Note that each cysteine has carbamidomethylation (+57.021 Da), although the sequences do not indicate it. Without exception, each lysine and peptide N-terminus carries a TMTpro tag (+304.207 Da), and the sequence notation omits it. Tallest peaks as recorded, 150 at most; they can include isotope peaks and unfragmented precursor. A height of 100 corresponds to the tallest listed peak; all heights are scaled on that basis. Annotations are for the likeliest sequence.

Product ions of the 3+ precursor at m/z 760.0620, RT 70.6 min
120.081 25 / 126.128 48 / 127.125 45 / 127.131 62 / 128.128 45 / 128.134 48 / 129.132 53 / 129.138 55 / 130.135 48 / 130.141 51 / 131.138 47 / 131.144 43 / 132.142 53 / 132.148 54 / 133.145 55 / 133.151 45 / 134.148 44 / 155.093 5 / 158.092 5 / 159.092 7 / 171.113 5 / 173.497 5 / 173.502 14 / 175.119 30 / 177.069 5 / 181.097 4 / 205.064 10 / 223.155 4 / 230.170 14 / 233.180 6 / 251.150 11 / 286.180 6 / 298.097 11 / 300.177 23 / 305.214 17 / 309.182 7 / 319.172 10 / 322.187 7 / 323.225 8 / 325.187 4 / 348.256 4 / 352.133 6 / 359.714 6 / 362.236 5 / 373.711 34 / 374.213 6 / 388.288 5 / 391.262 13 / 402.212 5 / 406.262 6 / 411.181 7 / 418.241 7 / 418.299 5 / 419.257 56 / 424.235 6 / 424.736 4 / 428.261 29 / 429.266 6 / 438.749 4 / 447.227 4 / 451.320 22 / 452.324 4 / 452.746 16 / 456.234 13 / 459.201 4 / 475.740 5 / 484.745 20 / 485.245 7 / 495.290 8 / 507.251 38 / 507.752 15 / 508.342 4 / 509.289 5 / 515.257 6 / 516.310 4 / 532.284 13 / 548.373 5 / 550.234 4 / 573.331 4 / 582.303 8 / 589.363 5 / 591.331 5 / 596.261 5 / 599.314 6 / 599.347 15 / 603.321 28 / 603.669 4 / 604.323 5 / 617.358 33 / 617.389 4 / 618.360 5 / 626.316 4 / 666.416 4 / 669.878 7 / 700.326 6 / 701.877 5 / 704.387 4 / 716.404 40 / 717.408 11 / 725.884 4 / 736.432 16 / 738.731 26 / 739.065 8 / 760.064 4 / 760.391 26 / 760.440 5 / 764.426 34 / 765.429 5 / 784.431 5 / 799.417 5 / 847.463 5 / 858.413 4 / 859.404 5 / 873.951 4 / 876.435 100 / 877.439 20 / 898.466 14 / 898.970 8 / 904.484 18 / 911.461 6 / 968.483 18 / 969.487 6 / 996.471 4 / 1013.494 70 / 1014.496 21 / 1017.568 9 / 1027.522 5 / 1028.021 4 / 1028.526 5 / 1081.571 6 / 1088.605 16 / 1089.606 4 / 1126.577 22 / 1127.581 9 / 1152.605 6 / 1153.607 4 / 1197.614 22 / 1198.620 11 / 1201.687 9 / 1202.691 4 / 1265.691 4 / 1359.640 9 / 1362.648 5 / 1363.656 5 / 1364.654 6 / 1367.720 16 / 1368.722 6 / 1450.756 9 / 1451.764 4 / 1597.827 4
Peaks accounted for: 120.081 Imm-F | 126.128 tag reporter | 127.125 tag reporter | 127.131 tag reporter | 128.128 tag reporter | 128.134 tag reporter | 129.132 tag reporter | 129.138 tag reporter | 130.135 tag reporter | 130.141 tag reporter | 131.138 tag reporter | 131.144 tag reporter | 132.142 tag reporter | 132.148 tag reporter | 133.145 tag reporter | 133.151 tag reporter | 134.148 tag reporter | 158.092 y1-NH3 | 171.113 internal GL | 175.119 y1 | 177.069 internal M[+15.9949]G-CO | 205.064 internal M[+15.9949]G | 223.155 internal LH-CO | 251.150 internal LH | 298.097 internal HC | 305.214 cleaved tag | 319.172 y3 | 322.187 internal ALH | 352.133 internal FM[+15.9949]G | 391.262 a1 | 411.181 internal LHC | 418.241 y4 | 419.257 b1 | 459.201 internal CIAN | 507.251 y9^2 | 507.752 y9^2 13C | 515.257 y5-NH3 | 516.310 b2 | 532.284 y5 | 550.234 internal PTFM[+15.9949]G | 589.363 a3 | 599.314 y11^2 | 599.347 b3-H2O | 603.321 y6 | 604.323 y6 13C | 617.358 b3 | 618.360 b3 13C | 701.877 b10^2 | 716.404 y7 | 717.408 y7 13C | 736.432 a4 | 738.731 p-CH4SO^3 | 739.065 p-CH4SO^3 13C | 760.064 p^3 | 764.426 b4 | 765.429 b4 13C | 847.463 b5-CH4SO | 859.404 y8-NH3 | 873.951 b13^2 | 876.435 y8 | 877.439 y8 13C | 904.484 b6-CH4SO | 911.461 b5 | 968.483 b6 | 969.487 b6 13C | 996.471 y9-NH3 | 1013.494 y9 | 1014.496 y9 13C | 1017.568 b7-CH4SO | 1081.571 b7 | 1088.605 b8-CH4SO | 1089.606 b8-CH4SO 13C | 1126.577 y10 | 1127.581 y10 13C | 1152.605 b8 | 1153.607 b8 13C | 1197.614 y11 | 1198.620 y11 13C | 1201.687 b9-CH4SO | 1202.691 b9-CH4SO 13C | 1265.691 b9 | 1367.720 y13 | 1368.722 y13 13C | 1450.756 y14-CH4SO | 1451.764 y14-CH4SO 13C | 1597.827 y15-CH4SO
Best match: NPTFM[+15.9949]GLALHCIANVGSR [secure]
Chemical formula: C92[13C]7H161N27[15N]2O28S2; Calculated mass: 2277.1683 Da; Error: -1.8 ppm; Intensity explained: 78%; Bonds covered: 16 of 17; Taxon: Rattus norvegicus; Measured neutral mass: 2277.164 Da; Order not shown by the fragments: G16-S17

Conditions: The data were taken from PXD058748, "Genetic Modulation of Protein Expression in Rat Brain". Taxonomy: Rattus norvegicus. Sample details: material: whole brain. Cleavage enzyme: trypsin. Peptides were fragmented with HCD and the spectra were recorded on Orbitrap Fusion.